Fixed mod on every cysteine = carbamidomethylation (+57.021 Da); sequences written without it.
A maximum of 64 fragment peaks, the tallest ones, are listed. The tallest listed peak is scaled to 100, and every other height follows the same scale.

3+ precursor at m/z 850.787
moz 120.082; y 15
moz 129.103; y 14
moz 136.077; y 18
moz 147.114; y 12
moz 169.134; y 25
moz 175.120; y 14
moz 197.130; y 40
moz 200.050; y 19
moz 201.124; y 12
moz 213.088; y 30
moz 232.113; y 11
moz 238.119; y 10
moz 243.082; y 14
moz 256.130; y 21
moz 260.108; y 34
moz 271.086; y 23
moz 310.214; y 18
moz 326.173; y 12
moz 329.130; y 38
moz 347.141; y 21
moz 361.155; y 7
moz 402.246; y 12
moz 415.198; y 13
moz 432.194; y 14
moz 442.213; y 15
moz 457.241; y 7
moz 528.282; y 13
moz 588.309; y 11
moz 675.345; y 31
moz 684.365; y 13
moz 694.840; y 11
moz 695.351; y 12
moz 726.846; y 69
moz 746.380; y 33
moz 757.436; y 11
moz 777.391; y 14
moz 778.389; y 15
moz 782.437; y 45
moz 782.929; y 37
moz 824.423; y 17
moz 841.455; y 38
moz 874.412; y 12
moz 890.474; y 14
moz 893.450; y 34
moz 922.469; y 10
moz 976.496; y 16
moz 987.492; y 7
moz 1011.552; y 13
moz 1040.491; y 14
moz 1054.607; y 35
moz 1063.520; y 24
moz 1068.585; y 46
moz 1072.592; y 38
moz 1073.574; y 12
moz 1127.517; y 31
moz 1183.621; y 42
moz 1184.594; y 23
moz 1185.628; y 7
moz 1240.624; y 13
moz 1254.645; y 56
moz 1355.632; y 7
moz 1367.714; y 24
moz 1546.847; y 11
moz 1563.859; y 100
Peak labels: y1 +K 147.114, y8 841.455, y10 +GI 1011.552, y11 +G 1068.585, y13 +AD 1254.645, y14(2+) +I 684.365, y16 +PV 1563.859, y16(2+) 782.437, b2 +VC 260.108, b3 +S 347.141, b9 874.412, b10 +I 987.492, b12 +PV 1183.621, b14 +IA 1367.714, y1-H2O 129.103, y8-NH3 824.423, y16-NH3 1546.847, b3-H2O 329.130, b4-H2O 442.213, a2 232.113, internal IPV 310.214, internal CSI 361.155, internal CSIA 432.194
Suggested sequence: VCSIAAQSGIPVIADGGISNSGHIVK - probable, 90%
Mods: only the fixed ones | Elemental formula: C109H184N32O36S | Calculated monoisotopic mass: 2549.3272 Da | Share of listed intensity explained: 43% | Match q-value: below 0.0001 | Neutral mass: 2549.339 Da | Order not shown by the fragments: V1-C2, I4-G9, P11-V12, G17-I18, S19-V25

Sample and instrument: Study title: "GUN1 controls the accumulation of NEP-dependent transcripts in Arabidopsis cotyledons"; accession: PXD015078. Species: Arabidopsis thaliana. The sample: strain: Col-0; genotype: wild type; material: seedlings (cotyledons); treatment: lincomycin; time: 6 days after sowing; extract: soluble protein fraction. Peptides were produced with trypsin as the protease. Instrument used: Q Exactive.